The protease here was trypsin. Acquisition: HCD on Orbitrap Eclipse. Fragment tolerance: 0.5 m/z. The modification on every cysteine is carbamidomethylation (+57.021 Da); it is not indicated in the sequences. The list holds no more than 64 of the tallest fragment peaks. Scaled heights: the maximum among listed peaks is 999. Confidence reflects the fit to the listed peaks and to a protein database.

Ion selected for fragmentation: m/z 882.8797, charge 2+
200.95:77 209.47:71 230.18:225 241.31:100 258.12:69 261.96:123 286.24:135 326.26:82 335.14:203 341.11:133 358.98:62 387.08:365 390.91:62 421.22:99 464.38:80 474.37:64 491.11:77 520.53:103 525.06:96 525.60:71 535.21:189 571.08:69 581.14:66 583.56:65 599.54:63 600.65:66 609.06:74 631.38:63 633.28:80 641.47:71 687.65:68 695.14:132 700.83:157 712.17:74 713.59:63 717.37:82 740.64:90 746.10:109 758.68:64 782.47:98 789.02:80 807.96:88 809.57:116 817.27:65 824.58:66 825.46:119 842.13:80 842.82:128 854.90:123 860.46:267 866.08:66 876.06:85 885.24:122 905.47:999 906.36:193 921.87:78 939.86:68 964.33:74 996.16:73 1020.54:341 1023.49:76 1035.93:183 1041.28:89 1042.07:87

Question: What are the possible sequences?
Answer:
- ADVTQETDPLCAECR	0.99

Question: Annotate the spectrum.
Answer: y7 = 905.47; b4 = 387.08; y8 = 1020.54; b8 = 860.46; y2 = 335.14; y7 13C = 906.36; y4 = 535.21; b3 = 286.24; y5 = 695.14; y12^2 = 740.64; a7 = 717.37; y3 = 464.38; a3 = 258.12